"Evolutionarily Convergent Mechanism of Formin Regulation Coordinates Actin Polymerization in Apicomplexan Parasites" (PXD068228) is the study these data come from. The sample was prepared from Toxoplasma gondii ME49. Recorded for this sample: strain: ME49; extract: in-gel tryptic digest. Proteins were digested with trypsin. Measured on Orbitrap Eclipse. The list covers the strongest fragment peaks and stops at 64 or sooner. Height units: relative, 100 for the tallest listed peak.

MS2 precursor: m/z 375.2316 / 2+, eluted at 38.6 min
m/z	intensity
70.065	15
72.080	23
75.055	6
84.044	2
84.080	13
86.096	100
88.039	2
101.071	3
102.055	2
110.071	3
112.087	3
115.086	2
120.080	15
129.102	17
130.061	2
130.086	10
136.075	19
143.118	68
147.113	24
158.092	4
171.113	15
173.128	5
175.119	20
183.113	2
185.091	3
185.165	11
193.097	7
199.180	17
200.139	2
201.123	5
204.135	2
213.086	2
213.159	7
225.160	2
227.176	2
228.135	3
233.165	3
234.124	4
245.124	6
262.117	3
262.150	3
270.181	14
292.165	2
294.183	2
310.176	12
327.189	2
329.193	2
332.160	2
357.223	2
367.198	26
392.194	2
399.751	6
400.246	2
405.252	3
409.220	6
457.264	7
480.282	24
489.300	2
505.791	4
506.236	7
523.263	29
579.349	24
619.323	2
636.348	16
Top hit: GIVLGYK
P(correct): 0.99
Modified residues: none | Chemical formula: C36H60N8O9 | Calculated mass: 748.4483 Da | Precursor mass error: +0.4 ppm | Intensity explained: 63% | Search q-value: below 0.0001 | Protein match: Ribosomal protein RPL35A (RPL35A, A0A125YPQ7) | Residues: 16-22
Annotation: y1 at 147.11 | y2 at 310.18 | y3 at 367.20 | y4 at 480.28 | y5 at 579.35 | b2 at 171.11 | b3 at 270.18 | y1-H2O at 129.10 | y1-NH3 at 130.09 | y2-H2O at 292.17 | a2 at 143.12 | IV-CO internal at 185.17 | IV internal at 213.16 | immonium V at 72.08 | immonium K-NH3 at 84.08 | immonium L/I at 86.10 | immonium Y at 136.08